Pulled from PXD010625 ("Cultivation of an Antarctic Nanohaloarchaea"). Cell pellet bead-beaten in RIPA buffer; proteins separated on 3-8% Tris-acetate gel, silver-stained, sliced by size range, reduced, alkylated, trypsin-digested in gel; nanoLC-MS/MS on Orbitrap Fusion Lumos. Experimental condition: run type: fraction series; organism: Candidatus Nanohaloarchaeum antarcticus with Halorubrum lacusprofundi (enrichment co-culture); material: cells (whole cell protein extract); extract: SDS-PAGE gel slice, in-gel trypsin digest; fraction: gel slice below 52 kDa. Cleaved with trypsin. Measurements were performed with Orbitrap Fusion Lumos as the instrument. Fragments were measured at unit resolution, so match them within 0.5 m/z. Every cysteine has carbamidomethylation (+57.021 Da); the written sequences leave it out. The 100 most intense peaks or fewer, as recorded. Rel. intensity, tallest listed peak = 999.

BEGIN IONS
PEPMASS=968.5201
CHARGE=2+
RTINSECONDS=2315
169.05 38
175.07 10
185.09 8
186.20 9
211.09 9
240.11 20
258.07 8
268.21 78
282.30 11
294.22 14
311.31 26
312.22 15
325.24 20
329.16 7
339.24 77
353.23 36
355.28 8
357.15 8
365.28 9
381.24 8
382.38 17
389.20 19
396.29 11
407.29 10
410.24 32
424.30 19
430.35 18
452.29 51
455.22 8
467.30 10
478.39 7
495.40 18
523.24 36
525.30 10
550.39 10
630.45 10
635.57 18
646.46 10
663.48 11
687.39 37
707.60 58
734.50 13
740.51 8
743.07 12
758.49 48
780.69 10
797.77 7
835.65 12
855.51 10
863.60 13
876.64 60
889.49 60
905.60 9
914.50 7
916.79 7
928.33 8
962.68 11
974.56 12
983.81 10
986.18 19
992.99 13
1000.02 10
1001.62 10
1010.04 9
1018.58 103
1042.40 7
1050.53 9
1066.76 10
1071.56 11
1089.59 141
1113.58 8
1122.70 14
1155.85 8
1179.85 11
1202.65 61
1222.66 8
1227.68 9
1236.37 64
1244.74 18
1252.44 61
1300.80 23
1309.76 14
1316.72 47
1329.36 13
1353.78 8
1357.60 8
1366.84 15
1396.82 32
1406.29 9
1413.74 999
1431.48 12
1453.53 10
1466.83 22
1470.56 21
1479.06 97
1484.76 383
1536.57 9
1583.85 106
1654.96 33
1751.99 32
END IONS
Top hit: IAPAVAPNLAEMAGAELAAR, probability 99%
Explained intensity: 65%
Neutral mass: 1935.026 Da
Annotation: a4 (325.24); b4 (353.23); b5 (452.29); b6 (523.24); y7 (687.39); y14^2+ (707.60); y8 (758.49); y18^2+ (876.64); y9 (889.49); y10 (1018.58); y11 (1089.59); y12 (1202.65); y13 (1316.72); y14-17 (1396.82); y14 (1413.74); y15-18 (1466.83); y15 (1484.76); y16 (1583.85); y17 (1654.96); y18 (1751.99)